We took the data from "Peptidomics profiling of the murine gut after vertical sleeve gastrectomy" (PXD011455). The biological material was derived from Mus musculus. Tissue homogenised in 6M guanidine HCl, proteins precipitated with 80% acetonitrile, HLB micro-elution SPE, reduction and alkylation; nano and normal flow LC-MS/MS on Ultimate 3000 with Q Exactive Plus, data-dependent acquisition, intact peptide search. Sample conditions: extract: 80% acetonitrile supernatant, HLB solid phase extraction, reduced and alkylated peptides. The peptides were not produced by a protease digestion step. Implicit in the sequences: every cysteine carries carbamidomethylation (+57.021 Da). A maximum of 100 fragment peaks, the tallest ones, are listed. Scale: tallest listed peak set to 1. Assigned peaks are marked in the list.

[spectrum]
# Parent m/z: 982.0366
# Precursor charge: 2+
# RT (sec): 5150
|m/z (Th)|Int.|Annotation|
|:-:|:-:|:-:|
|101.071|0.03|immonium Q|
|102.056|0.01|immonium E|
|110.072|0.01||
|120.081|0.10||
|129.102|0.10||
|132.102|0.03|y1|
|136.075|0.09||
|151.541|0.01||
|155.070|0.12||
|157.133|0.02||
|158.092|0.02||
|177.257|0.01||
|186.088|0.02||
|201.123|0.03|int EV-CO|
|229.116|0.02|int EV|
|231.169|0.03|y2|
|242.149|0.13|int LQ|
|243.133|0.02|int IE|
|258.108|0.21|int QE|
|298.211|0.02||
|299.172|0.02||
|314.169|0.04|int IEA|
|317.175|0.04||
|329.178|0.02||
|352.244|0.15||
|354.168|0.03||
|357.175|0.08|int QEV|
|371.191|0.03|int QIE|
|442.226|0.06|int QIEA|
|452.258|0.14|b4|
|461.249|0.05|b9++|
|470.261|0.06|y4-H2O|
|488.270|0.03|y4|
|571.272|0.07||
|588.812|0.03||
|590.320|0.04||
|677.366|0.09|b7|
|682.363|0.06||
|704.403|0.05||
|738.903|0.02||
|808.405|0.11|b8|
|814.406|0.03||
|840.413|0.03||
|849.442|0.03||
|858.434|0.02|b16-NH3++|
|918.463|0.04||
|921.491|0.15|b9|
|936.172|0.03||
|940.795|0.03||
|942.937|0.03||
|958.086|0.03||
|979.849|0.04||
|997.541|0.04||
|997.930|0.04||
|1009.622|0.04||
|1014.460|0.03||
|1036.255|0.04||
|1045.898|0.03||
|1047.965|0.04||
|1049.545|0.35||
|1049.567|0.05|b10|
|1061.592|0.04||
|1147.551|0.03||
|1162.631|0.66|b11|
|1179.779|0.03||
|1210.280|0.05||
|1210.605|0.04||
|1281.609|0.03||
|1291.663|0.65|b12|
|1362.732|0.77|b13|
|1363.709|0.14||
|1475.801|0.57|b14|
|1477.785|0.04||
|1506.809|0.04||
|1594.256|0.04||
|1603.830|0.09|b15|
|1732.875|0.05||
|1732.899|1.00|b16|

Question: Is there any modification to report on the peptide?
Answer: Yes, it bears cyclisation to pyroglutamate on the N-terminus.

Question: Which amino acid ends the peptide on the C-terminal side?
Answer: Leucine or isoleucine, L/I.

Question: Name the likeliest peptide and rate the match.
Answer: [-17.0265]-QLRAPGAMLQIEALQEVL
P(correct): 0.99
Could also be: none found